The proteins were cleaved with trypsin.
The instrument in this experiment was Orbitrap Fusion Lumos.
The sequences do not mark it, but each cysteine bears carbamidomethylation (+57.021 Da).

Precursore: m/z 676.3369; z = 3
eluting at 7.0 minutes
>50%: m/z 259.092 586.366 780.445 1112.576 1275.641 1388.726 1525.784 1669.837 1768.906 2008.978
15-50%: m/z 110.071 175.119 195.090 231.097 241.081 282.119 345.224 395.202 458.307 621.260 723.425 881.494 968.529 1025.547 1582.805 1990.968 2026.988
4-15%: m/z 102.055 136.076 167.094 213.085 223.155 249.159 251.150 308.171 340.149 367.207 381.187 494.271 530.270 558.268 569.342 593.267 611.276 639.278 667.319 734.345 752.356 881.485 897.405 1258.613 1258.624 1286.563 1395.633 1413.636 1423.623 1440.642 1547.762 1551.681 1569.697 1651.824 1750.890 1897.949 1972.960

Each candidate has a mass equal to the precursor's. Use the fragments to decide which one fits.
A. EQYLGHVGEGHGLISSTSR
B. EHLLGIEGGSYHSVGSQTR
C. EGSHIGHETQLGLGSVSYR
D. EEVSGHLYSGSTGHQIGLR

Chosen: D (EEVSGHLYSGSTGHQIGLR). b and y ions with a match: 2 for A, 2 for B, 3 for C and 21 for D.

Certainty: secure
Fragment assignments: 175.119 y1, 345.224 y3, 458.307 y4, 586.366 y5, 723.425 y6, 780.445 y7, 881.494 y8, 968.529 y9, 1025.547 y10, 1112.576 y11, 1275.641 y12, 1388.726 y13, 1525.784 y14, 1582.805 y15, 1669.837 y16, 1768.906 y17, 1897.949 y18, 259.092 b2, 639.278 b6, 752.356 b7, 1569.697 b15, 569.342 y5-NH3, 1258.613 y12-NH3, 1651.824 y16-H2O, 1750.890 y17-H2O, 241.081 b2-H2O, 340.149 b3-H2O, 621.260 b6-H2O, 734.345 b7-H2O, 897.405 b8-H2O, 1286.563 b13-H2O, 1423.623 b14-H2O, 1551.681 b15-H2O, 102.055 a1, 231.097 a2, 611.276 a6, 2026.988 p, 223.155 HL-CO internal, 251.150 HL internal, 282.119 SGH internal, 308.171 GHL internal, 381.187 VSGH internal, 395.202 SGHL internal, 110.071 immonium H, 136.076 immonium Y